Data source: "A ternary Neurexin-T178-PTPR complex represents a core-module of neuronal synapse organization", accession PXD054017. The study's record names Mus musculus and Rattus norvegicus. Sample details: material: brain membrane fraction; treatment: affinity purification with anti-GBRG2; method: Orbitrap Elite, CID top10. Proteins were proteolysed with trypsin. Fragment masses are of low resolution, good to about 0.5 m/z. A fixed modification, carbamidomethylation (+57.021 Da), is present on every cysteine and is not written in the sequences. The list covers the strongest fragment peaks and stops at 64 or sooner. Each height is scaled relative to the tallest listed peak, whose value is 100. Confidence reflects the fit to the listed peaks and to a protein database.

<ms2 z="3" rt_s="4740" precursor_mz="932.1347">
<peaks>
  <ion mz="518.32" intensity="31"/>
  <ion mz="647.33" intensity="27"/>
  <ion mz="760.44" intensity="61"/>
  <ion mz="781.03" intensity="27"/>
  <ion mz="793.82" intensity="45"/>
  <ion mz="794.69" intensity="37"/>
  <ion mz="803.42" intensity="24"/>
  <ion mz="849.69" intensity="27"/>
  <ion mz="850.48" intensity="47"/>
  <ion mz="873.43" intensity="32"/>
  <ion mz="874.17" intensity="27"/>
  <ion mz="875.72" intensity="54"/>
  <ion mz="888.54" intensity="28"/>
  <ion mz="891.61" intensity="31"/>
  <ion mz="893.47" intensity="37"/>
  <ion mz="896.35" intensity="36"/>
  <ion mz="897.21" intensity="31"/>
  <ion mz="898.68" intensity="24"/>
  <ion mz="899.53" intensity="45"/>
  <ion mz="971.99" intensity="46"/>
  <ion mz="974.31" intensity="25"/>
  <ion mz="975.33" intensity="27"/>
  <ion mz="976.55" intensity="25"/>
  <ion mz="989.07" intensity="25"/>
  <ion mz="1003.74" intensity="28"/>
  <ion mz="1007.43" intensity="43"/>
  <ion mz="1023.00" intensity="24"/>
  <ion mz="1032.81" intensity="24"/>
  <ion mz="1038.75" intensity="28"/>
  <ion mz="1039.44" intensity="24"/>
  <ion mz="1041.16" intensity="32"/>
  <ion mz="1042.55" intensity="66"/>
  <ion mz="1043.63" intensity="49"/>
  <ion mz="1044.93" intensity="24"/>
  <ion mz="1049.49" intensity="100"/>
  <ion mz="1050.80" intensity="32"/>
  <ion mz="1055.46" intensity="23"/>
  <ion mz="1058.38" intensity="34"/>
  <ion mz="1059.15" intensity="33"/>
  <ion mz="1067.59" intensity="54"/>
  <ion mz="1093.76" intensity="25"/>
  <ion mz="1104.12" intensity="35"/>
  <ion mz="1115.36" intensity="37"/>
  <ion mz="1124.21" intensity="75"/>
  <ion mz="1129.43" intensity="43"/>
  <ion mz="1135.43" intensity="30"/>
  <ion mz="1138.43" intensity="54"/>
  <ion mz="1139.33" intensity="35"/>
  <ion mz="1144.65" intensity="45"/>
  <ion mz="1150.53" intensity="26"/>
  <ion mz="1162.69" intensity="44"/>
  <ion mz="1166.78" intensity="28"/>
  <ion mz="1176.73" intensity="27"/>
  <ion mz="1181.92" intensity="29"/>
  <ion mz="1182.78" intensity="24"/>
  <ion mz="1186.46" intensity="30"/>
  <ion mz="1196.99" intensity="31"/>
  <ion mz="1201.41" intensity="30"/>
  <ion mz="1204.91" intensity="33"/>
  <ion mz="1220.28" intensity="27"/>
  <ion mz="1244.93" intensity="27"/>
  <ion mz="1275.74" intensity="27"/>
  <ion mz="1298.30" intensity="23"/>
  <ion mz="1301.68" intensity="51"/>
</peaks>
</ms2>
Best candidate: SLAYILGNQDTVQTQICELEETIR
Reliability: 90%
PTMs: only the fixed ones
Chemical formula: C119H196N32O43S
Monoisotopic mass: 2793.3855 Da
Error: -1.1 ppm
Intensity explained: 22%
Cleavages seen: 10 of 23
Measured neutral mass: 2793.382 Da
Residues the ladder does not order: S1-I5, N8-T11, Q13-Q15, C17-E18, E21-R24
Ions assigned: {"y4": 518.32, "y5": 647.33, "y6": 760.44, "y8": 1049.49, "y9": 1162.69, "y17^2": 1039.44, "y18^2": 1067.59, "y19^2": 1124.21, "b11": 1176.73, "b12": 1275.74, "b16^2": 873.43}